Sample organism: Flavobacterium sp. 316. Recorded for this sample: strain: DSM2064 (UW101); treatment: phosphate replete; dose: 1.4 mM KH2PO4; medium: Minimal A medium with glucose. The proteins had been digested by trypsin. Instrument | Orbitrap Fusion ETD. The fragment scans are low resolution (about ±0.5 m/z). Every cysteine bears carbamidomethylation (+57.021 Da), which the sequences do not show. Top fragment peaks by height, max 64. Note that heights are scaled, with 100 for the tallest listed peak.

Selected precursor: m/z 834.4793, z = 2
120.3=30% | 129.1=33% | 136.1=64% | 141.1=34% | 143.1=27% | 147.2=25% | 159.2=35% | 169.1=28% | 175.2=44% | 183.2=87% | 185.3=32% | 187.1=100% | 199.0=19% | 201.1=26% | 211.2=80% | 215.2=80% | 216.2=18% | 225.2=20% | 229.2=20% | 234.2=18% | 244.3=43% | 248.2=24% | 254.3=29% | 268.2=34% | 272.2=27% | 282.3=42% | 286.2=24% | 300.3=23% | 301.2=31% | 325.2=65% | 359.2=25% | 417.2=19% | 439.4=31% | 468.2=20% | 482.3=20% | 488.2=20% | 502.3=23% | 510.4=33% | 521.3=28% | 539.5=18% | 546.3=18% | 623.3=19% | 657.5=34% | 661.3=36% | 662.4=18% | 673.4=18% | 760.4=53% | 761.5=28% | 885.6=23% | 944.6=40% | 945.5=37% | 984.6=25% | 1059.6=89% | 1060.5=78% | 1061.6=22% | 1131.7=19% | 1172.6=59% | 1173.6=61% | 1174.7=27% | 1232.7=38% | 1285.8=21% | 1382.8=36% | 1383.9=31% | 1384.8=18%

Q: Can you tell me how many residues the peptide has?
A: 15 residues.

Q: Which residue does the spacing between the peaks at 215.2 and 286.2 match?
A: gap=71.0; residue=alanine (A); residue mass=71.0

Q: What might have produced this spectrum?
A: {"TLAPLIDALVNLVCR": "99%"}

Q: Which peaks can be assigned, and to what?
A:
175.2 y1
187.1 a2
215.2 b2
268.2 b3-H2O
286.2 b3
417.2 y3-NH3
521.3 y9-H2O++
661.3 y5
662.4 y5 iso1
760.4 y6
761.5 y6 iso1
944.6 y8
1059.6 y9
1172.6 y10
1285.8 y11
1382.8 y12
1383.9 y12 iso1

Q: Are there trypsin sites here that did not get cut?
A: Missed cleavages: none.

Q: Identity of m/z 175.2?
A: At m/z 175.2: y1, corresponding to the last residue (R), charge 1+.